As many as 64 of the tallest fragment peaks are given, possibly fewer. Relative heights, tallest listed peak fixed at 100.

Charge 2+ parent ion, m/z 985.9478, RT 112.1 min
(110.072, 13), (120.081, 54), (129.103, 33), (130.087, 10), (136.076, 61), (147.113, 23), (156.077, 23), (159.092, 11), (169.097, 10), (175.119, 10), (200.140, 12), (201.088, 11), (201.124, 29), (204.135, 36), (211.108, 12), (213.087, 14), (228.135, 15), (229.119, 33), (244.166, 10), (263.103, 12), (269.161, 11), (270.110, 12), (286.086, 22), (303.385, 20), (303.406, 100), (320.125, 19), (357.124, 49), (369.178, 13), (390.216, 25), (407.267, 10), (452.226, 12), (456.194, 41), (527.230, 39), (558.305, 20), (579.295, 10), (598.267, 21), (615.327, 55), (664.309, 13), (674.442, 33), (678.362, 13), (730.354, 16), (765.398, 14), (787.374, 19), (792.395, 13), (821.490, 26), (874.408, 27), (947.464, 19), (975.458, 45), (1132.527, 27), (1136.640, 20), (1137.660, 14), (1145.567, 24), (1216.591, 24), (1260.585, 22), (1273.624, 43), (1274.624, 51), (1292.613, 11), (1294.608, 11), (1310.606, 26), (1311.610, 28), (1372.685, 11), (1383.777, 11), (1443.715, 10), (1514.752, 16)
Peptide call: EVFDGYDGLTSGN[Deamidated]GPAWGK (0.99)
PTMs: deamidation on N13; Elemental formula: C88H123N21O31; Explained intensity: 39%; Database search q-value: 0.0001; Protein: Probable cytochrome P450 12e1, mitochondrial (Cyp12e1, Q9VGZ0); Species: Drosophila melanogaster; Observed mass: 1969.881 Da; Stretches of unproven order: E1-V2, F3-Y6, G8-L9, P15-A16
Assigned peaks:
mz,ion
147.11,y1 +K
204.14,y2 +G
390.22,y3 +W
558.31,y5 +PA
615.33,y6 +G
730.35,y7 +N[Deamidated]
787.37,y8 +G
874.41,y9 +S
975.46,y10 +T
1145.57,y12 +GL
1260.59,y13 +D
229.12,b2 +EV
129.10,y1-H2O
130.09,y1-NH3
211.11,b2-H2O
201.12,a2
270.11,internal N[Deamidated]GP
320.13,internal FDG
120.08,imm F
136.08,imm Y
159.09,imm W

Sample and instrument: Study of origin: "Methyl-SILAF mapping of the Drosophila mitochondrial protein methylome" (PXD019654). The sample analysed here came from Drosophila melanogaster. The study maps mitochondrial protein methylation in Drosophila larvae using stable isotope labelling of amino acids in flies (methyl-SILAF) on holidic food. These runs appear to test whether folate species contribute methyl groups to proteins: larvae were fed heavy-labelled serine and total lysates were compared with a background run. The digestion used trypsin. Method used for fragmentation: HCD.